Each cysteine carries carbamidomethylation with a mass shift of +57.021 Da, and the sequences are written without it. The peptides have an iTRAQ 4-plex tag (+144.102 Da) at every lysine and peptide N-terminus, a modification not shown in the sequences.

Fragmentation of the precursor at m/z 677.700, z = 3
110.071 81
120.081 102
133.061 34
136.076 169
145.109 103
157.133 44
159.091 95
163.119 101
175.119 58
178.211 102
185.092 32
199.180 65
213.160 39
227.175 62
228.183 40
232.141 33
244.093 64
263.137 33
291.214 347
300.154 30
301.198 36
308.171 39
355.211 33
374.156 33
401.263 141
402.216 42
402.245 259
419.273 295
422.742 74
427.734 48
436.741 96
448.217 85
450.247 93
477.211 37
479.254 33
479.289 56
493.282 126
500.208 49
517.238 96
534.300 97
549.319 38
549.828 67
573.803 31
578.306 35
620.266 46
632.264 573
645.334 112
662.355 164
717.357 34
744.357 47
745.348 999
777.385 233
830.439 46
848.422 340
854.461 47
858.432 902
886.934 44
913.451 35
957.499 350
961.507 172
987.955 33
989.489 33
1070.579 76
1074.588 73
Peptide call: EQDDLLVLLADQDQK
How sure: 0.99
Modifications: only the fixed ones | Formula: C82[13C]6H147N21[15N]2O31 | Explained intensity: 72% | Source protein: General vesicular transport factor p115 (Uso1, Q9Z1Z0) | Location: 905-919 | Species: Mus musculus | Neutral mass: 2030.078 Da
Assigned peaks:
110.071 81 unassigned
120.081 102 unassigned
133.061 34 unassigned
136.076 169 unassigned
145.109 103 cleaved tag
157.133 44 unassigned
159.091 95 unassigned
163.119 101 unassigned
175.119 58 unassigned
178.211 102 unassigned
185.092 32 unassigned
199.180 65 int LL-CO
213.160 39 int LV
227.175 62 int LL
228.183 40 unassigned
232.141 33 unassigned
244.093 64 int QD
263.137 33 unassigned
291.214 347 y1
300.154 30 int LAD
301.198 36 unassigned
308.171 39 unassigned
355.211 33 unassigned
374.156 33 unassigned
401.263 141 y2-H2O
402.216 42 unassigned
402.245 259 y2-NH3
419.273 295 y2
422.742 74 unassigned
427.734 48 unassigned
436.741 96 unassigned
448.217 85 unassigned
450.247 93 unassigned
477.211 37 unassigned
479.254 33 unassigned
479.289 56 unassigned
493.282 126 unassigned
500.208 49 b3-NH3
517.238 96 b3
534.300 97 y3
549.319 38 unassigned
549.828 67 unassigned
573.803 31 unassigned
578.306 35 unassigned
620.266 46 unassigned
632.264 573 b4
645.334 112 y4-NH3
662.355 164 y4
717.357 34 a5
744.357 47 unassigned
745.348 999 b5
777.385 233 y5
830.439 46 a6
848.422 340 y6
854.461 47 unassigned
858.432 902 b6
886.934 44 unassigned
913.451 35 unassigned
957.499 350 b7
961.507 172 y7
987.955 33 unassigned
989.489 33 unassigned
1070.579 76 b8
1074.588 73 y8

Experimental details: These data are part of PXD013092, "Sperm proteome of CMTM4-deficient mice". The sample under study is from Mus musculus. Experimental condition: material: sperm; itraq mix: Cmtm4 knockout and wild type. The proteins were cleaved with trypsin. Instrument of acquisition: Q Exactive.